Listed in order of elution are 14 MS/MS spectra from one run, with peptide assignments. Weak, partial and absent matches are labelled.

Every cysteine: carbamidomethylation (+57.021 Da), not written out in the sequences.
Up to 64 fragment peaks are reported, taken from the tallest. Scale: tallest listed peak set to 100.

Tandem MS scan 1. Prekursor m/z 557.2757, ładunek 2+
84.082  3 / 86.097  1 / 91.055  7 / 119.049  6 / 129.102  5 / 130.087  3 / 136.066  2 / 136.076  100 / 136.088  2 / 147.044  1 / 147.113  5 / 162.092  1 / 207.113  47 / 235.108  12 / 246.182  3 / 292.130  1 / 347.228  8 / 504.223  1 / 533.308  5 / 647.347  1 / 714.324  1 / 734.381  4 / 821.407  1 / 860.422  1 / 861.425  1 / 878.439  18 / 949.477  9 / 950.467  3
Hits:
1) YAGSSNWTVK as its M+1 isotope (confident, 99%)
Ion assignments: 147.11 = y1, 246.18 = y2, 347.23 = y3, 533.31 = y4, 647.35 = y5, 734.38 = y6, 821.41 = y7, 878.44 = y8, 949.48 = y9, 235.11 = b2, 292.13 = b3, 129.10 = y1-H2O, 130.09 = y1-NH3, 860.42 = y8-H2O, 207.11 = a2, 84.08 = immonium K-NH3, 136.08 = immonium Y, 861.43 = y8-H2O 13C

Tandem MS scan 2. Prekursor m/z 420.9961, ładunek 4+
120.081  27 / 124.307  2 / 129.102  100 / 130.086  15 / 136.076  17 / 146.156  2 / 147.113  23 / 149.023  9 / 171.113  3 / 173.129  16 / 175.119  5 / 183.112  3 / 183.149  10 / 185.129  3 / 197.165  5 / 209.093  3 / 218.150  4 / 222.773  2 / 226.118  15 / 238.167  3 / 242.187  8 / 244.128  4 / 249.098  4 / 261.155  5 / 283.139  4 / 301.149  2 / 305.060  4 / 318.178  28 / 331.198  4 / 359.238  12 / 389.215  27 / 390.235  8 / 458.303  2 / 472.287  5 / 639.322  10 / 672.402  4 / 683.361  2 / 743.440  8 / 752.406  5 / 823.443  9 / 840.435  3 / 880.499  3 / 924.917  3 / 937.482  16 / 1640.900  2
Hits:
1) KIPLYQHIANLAGNK as its M+1 isotope (fairly confident, 95%)
Ion assignments: 147.11 = y1, 261.16 = y2, 318.18 = y3, 389.22 = y4, 242.19 = b2, 743.44 = b6, 880.50 = b7, 129.10 = y1-H2O, 130.09 = y1-NH3, 244.13 = y2-NH3, 301.15 = y3-NH3, 218.15 = b4-NH3^2, 639.32 = internal PLYQH, 752.41 = internal PLYQHI, 136.08 = immonium Y

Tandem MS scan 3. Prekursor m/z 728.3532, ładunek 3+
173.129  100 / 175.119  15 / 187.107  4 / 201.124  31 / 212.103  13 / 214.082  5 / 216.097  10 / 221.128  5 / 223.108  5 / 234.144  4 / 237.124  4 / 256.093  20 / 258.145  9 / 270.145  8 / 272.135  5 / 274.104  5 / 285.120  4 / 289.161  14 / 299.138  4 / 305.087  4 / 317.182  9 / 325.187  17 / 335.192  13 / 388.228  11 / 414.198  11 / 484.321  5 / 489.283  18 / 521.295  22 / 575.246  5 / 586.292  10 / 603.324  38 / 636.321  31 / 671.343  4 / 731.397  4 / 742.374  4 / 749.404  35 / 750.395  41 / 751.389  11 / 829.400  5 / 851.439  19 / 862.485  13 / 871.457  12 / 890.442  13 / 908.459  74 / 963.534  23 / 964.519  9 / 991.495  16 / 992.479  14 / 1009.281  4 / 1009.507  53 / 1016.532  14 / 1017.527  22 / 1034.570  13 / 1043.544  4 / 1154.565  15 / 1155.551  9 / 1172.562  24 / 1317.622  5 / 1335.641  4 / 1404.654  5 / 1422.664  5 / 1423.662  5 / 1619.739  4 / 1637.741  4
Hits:
1) TVSSGISGASYYTGTFNTVNR as its M+1 isotope (confident, 99%)
Ion assignments: 175.12 = y1, 289.16 = y2, 388.23 = y3, 489.28 = y4, 603.32 = y5, 750.40 = y6, 851.44 = y7, 908.46 = y8, 1009.51 = y9, 1172.56 = y10, 1335.64 = y11, 1422.66 = y12, 1637.74 = y15, 201.12 = b2, 272.14 = y2-NH3, 586.29 = y5-NH3, 890.44 = y8-H2O, 991.50 = y9-H2O, 1154.57 = y10-H2O, 1317.62 = y11-H2O, 1404.65 = y12-H2O, 1619.74 = y15-H2O, 270.15 = b3-H2O, 414.20 = b5-H2O, 671.34 = b8-H2O, 742.37 = b9-H2O, 829.40 = b10-H2O, 992.48 = b11-H2O, 1155.55 = b12-H2O, 173.13 = a2, 187.11 = internal VS, 216.10 = internal NT, 258.15 = internal SGI, 1423.66 = y12 13C

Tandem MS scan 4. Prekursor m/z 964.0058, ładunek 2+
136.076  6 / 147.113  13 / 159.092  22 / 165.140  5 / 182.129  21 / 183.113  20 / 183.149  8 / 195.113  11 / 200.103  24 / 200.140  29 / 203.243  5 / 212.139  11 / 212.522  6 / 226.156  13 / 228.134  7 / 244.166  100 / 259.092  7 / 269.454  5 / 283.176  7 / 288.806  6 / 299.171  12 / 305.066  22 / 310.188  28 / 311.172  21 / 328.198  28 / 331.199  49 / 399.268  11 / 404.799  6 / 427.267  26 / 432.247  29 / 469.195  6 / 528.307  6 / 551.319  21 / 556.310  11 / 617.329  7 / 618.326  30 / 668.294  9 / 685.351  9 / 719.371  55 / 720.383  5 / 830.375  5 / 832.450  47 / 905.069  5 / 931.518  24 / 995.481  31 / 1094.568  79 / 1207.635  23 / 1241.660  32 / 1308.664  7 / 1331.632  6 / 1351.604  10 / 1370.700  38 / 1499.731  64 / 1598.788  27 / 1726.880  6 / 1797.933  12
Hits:
1) KAQVEEFYVITWTSPK as its M+1 isotope (confident, 98%)
Ion assignments: 147.11 = y1, 244.17 = y2, 331.20 = y3, 432.25 = y4, 618.33 = y5, 719.37 = y6, 832.45 = y7, 931.52 = y8, 1241.66 = y10, 1370.70 = y11, 1499.73 = y12, 1726.88 = y14, 200.14 = b2, 328.20 = b3, 427.27 = b4, 556.31 = b5, 685.35 = b6, 995.48 = b8, 1094.57 = b9, 1207.64 = b10, 226.16 = y2-H2O, 182.13 = b2-H2O, 183.11 = b2-NH3, 310.19 = b3-H2O, 311.17 = b3-NH3, 399.27 = a4, 200.10 = internal AQ, 228.13 = internal QV, 259.09 = internal EE, 299.17 = internal AQV, 136.08 = immonium Y, 159.09 = immonium W

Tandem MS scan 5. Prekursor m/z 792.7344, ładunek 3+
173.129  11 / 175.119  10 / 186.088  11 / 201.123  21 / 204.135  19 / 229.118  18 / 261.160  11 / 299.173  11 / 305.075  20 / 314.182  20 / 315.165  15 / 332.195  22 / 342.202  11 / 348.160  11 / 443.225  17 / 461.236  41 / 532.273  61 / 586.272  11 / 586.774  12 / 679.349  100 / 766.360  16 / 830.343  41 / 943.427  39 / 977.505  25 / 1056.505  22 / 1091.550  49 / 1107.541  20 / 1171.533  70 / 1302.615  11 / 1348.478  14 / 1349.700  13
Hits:
1) GPGM(+15.99)ERADLLDINGQIFAEQGK as its M+1 isotope (fairly confident, 95%)
Ion assignments: 204.14 = y2, 332.20 = y3, 461.24 = y4, 532.27 = y5, 679.35 = y6, 977.51 = y9, 1091.55 = y10, 830.34 = b8, 943.43 = b9, 1056.51 = b10, 1171.53 = b11, 586.27 = b11^2, 314.18 = y3-H2O, 315.17 = y3-NH3, 443.23 = y4-H2O, 1302.62 = y12-NH3, 1107.54 = b11-CH4SO, 186.09 = internal GQ, 201.12 = internal DL-CO, 229.12 = internal DL, 261.16 = internal IF, 299.17 = internal GQI, 342.20 = internal DLL, 586.77 = b11^2 13C

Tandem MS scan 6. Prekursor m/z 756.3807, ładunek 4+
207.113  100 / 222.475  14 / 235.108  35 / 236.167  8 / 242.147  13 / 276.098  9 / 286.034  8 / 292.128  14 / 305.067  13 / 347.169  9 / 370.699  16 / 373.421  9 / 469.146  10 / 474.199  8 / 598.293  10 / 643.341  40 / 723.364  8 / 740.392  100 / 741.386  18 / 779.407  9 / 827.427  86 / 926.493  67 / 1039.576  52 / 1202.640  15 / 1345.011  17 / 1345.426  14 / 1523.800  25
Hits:
1) YAGM(+15.99)LQYDGELKLPSHYLVSPPEIER as its M+1 isotope (leaning, 80%)
2) YAGM(+15.99)LQ(+0.98)YDGELKLPSHYLVSPPEIER (doubtful, 10%)
Ion assignments (first sequence): 643.34 = y5, 740.39 = y6, 370.70 = y6^2, 827.43 = y7, 926.49 = y8, 1039.58 = y9, 1202.64 = y10, 235.11 = b2, 292.13 = b3, 723.36 = y6-NH3, 207.11 = a2

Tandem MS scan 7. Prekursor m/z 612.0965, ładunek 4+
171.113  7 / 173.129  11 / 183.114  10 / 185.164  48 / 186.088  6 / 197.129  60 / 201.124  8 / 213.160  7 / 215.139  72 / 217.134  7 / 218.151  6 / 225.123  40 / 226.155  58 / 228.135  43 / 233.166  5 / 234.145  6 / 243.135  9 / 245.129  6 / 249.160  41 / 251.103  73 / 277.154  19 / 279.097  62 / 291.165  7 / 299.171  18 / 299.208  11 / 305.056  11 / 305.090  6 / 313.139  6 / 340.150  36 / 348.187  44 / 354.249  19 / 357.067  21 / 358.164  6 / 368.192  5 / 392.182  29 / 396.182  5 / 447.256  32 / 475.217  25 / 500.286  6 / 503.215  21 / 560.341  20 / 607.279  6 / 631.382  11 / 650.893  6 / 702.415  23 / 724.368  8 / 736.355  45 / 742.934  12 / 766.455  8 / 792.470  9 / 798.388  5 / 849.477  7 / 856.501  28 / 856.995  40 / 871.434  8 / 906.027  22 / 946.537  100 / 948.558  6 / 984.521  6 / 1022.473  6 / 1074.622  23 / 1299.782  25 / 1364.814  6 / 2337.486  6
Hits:
1) ELDYLVGAVANPKKPFAAIVGGSK as its M+1 isotope (confident, 99%)
Ion assignments: 234.15 = y2, 291.17 = y3, 348.19 = y4, 447.26 = y5, 560.34 = y6, 631.38 = y7, 702.42 = y8, 849.48 = y9, 946.54 = y10, 1074.62 = y11, 1299.78 = y13, 742.93 = y15^2, 792.47 = y16^2, 856.50 = y18^2, 906.03 = y19^2, 243.14 = b2, 358.16 = b3, 500.29 = b14^3, 225.12 = b2-H2O, 340.15 = b3-H2O, 503.22 = b4-H2O, 215.14 = a2, 171.11 = internal AV, 185.16 = internal LV-CO, 186.09 = internal AN, 213.16 = internal LV, 217.13 = internal PF-CO, 226.16 = internal PK, 228.14 = internal VGA, 245.13 = internal PF, 249.16 = internal YL-CO, 251.10 = internal DY-CO, 277.15 = internal YL, 279.10 = internal DY, 299.17 = internal GAVA, 354.25 = internal PKK, 392.18 = internal LDY, 857.00 = y18^2 13C

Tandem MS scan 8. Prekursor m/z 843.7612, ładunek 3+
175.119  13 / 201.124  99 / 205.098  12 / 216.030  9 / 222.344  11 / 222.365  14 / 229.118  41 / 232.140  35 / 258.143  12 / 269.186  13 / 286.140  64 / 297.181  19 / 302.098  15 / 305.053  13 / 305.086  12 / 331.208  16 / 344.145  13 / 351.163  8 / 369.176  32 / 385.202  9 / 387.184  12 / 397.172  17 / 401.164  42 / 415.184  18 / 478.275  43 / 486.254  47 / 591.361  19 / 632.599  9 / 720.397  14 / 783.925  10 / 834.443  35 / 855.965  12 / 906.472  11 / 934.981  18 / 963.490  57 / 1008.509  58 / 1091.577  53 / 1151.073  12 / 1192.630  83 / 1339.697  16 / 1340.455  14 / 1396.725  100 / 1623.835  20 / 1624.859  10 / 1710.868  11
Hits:
1) VEDGIFGTSGGIGFTKENELFVGR (confident, 99%)
Ion assignments: 175.12 = y1, 232.14 = y2, 331.21 = y3, 478.28 = y4, 591.36 = y5, 720.40 = y6, 834.44 = y7, 963.49 = y8, 1091.58 = y9, 1192.63 = y10, 1339.70 = y11, 1396.73 = y12, 783.93 = y14^2, 1623.84 = y15, 1710.87 = y16, 906.47 = y17^2, 934.98 = y18^2, 1008.51 = y19^2, 1151.07 = y22^2, 229.12 = b2, 344.15 = b3, 401.16 = b4, 201.12 = a2, 205.10 = internal FG, 258.14 = internal KE, 286.14 = internal DGI, 302.10 = internal EDG, 415.18 = internal EDGI

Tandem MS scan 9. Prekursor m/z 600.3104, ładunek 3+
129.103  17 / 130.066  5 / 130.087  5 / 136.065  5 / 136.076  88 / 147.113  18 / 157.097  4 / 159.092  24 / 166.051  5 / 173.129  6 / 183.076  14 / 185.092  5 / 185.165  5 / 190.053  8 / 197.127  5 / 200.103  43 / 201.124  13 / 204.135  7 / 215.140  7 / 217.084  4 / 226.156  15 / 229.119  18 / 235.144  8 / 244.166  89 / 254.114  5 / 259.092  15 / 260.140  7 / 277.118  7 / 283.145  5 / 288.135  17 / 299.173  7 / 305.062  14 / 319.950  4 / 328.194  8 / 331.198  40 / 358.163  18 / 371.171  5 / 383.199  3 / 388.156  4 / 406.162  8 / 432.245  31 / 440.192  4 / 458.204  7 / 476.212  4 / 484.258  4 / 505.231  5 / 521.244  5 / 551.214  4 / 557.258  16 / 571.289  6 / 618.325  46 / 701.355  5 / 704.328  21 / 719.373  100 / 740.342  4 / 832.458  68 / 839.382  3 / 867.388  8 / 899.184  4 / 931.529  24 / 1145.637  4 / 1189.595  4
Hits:
1) AQVEEFYVITWTSPK as its M+1 isotope (confident, 99%)
Ion assignments: 147.11 = y1, 244.17 = y2, 331.20 = y3, 432.25 = y4, 618.33 = y5, 719.37 = y6, 832.46 = y7, 931.53 = y8, 200.10 = b2, 299.17 = b3, 557.26 = b5, 704.33 = b6, 867.39 = b7, 129.10 = y1-H2O, 130.09 = y1-NH3, 226.16 = y2-H2O, 157.10 = y3-H2O^2, 183.08 = b2-NH3, 185.09 = internal SP, 197.13 = internal IT-H2O, 201.12 = internal VE-CO, 215.14 = internal IT, 229.12 = internal VE, 259.09 = internal EE, 260.14 = internal TW-CO, 277.12 = internal EF, 288.14 = internal TW, 358.16 = internal VEE, 406.16 = internal EEF, 476.21 = internal TWTS, 505.23 = internal VEEF, 136.08 = immonium Y, 159.09 = immonium W

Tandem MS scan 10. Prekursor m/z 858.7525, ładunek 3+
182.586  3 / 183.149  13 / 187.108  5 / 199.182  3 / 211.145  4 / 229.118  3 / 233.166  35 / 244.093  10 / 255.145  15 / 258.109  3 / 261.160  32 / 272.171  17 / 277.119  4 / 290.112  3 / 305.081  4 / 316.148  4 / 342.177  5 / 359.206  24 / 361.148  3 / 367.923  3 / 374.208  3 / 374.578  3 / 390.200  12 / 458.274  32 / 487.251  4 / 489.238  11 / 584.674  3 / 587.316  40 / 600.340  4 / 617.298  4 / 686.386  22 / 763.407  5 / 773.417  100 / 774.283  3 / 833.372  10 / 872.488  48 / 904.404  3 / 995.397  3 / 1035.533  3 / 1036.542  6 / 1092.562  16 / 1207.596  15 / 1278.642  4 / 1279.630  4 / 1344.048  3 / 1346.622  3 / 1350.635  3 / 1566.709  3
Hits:
1) LFEPIYDQTEGADGYVSVEVSPR as its M+3 isotope (confident, 98%)
Ion assignments: 272.17 = y2, 359.21 = y3, 458.27 = y4, 587.32 = y5, 686.39 = y6, 773.42 = y7, 872.49 = y8, 1035.53 = y9, 1092.56 = y10, 1207.60 = y11, 1278.64 = y12, 261.16 = b2, 390.20 = b3, 487.25 = b4, 600.34 = b5, 763.41 = b6, 255.15 = y2-NH3, 342.18 = y3-NH3, 1346.62 = b12-H2O, 233.17 = a2, 183.15 = internal PI-CO, 187.11 = internal VS, 211.15 = internal PI, 229.12 = internal VE, 244.09 = internal DQ, 258.11 = internal EGA, 277.12 = internal FE, 374.21 = internal PIY, 489.24 = internal PIYD, 617.30 = internal PIYDQ, 1036.54 = y9 13C

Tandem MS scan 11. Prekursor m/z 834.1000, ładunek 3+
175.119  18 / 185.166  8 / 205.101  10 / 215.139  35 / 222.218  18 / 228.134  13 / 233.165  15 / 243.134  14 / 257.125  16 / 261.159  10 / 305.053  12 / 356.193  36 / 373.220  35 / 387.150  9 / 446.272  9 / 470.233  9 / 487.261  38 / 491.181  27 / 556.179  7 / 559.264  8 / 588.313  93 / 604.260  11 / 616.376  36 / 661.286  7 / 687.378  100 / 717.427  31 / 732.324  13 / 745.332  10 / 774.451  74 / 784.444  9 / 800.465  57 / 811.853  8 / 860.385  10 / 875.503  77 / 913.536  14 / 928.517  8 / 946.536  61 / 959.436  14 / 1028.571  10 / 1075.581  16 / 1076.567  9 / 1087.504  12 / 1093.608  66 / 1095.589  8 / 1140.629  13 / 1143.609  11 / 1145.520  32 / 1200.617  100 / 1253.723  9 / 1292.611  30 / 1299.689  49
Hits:
1) MTAEIGEQVQIVGDDLLVTNPTR as its M+1 isotope (confident, 99%)
Ion assignments: 175.12 = y1, 373.22 = y3, 487.26 = y4, 588.31 = y5, 687.38 = y6, 800.47 = y7, 913.54 = y8, 1028.57 = y9, 1143.61 = y10, 1299.69 = y12, 732.32 = b7, 860.39 = b8, 959.44 = b9, 1087.50 = b10, 1200.62 = b11, 356.19 = y3-NH3, 470.23 = y4-NH3, 205.10 = a2, 215.14 = internal EI-CO, 228.13 = internal QV, 243.13 = internal EI, 387.15 = internal VGDD

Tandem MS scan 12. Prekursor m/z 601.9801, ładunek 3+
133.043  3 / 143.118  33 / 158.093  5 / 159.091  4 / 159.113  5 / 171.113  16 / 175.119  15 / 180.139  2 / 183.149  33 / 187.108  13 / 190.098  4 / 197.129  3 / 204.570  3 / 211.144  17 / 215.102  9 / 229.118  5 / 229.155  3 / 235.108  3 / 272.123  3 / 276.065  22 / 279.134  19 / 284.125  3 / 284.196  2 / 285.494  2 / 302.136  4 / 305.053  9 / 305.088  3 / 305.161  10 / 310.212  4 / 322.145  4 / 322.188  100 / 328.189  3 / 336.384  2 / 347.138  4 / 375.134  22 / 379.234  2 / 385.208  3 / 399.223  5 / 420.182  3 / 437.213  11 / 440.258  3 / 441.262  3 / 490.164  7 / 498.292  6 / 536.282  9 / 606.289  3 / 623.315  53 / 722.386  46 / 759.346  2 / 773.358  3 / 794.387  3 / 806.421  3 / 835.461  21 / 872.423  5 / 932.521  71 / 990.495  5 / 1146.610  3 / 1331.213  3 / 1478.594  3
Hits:
1) GILDVCDVPLVSVDFR (confident, 99%)
Ion assignments: 175.12 = y1, 322.19 = y2, 437.21 = y3, 536.28 = y4, 623.32 = y5, 722.39 = y6, 835.46 = y7, 932.52 = y8, 1146.61 = y10, 171.11 = b2, 284.20 = b3, 399.22 = b4, 498.29 = b5, 773.36 = b7, 872.42 = b8, 158.09 = y1-NH3, 305.16 = y2-NH3, 606.29 = y5-NH3, 143.12 = a2, 159.11 = internal VS-CO, 183.15 = internal PL-CO, 187.11 = internal VS, 197.13 = internal VP, 211.14 = internal PL, 215.10 = internal DV, 229.12 = internal LD, 276.07 = internal CD, 284.13 = internal SVD-H2O, 302.14 = internal SVD, 310.21 = internal VPL, 328.19 = internal LDV, 375.13 = internal DVC, 490.16 = internal DVCD, 133.04 = immonium C(cam)

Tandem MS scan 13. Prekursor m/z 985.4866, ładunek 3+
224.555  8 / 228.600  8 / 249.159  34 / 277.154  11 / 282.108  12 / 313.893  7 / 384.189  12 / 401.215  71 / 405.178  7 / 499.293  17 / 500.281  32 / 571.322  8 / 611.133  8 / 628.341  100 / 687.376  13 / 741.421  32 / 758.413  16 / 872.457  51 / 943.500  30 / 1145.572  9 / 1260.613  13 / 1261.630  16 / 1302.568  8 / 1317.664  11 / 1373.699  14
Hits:
1) YIPSNTFSYYDQVLDTTAMLGAVPER as its M+3 isotope (fairly confident, 85%)
2) another sequence or form (doubtful, 15%)
Ion assignments: 401.22 = y3, 500.28 = y4, 571.32 = y5, 628.34 = y6, 741.42 = y7, 872.46 = y8, 943.50 = y9, 1260.61 = y12, 1373.70 = y13, 277.15 = b2, 384.19 = y3-NH3, 249.16 = a2, 405.18 = internal TTAM

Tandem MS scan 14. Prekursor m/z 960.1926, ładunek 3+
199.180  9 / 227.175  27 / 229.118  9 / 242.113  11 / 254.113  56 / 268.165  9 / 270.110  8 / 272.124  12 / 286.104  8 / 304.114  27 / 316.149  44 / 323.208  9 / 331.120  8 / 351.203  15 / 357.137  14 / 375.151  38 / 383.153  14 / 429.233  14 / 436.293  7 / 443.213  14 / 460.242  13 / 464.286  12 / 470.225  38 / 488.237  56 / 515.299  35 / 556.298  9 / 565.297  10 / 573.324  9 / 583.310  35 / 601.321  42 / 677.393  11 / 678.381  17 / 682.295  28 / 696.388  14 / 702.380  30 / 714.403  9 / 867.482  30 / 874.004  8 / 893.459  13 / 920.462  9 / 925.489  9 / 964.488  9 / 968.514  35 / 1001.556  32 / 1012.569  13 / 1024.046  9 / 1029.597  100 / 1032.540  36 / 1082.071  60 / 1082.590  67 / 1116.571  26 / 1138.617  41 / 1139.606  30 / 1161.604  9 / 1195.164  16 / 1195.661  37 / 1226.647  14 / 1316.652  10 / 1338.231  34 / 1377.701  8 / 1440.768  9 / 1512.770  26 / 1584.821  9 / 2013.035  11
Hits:
1) ATSDLLLVQSDLYTLVDGFVIRNPAR as its M+2 isotope (fairly confident, 90%)
Ion assignments: 1029.60 = y9, 515.30 = y9^2, 867.48 = y15^2, 968.51 = y17^2, 1032.54 = y18^2, 1082.07 = y19^2, 1138.62 = y20^2, 1195.16 = y21^2, 375.15 = b4, 488.24 = b5, 601.32 = b6, 714.40 = b7, 1012.57 = y9-NH3, 1226.65 = y11-NH3, 1440.77 = y13-NH3, 1024.05 = y18-NH3^2, 242.11 = b3-H2O, 357.14 = b4-H2O, 470.23 = b5-H2O, 583.31 = b6-H2O, 696.39 = b7-H2O, 460.24 = a5, 573.32 = a6, 199.18 = internal LL-CO, 227.18 = internal LL, 229.12 = internal DL, 272.12 = internal VDG, 286.10 = internal TSD-H2O, 304.11 = internal TSD, 316.15 = internal SDL, 429.23 = internal SDLL, 1195.66 = y21^2 13C

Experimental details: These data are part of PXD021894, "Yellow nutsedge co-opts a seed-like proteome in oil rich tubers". Sample conditions: organism: Cyperus esculentus var. sativus. Cleavage enzyme: trypsin. Spectra were acquired by HCD fragmentation; the instrument was Q Exactive HF.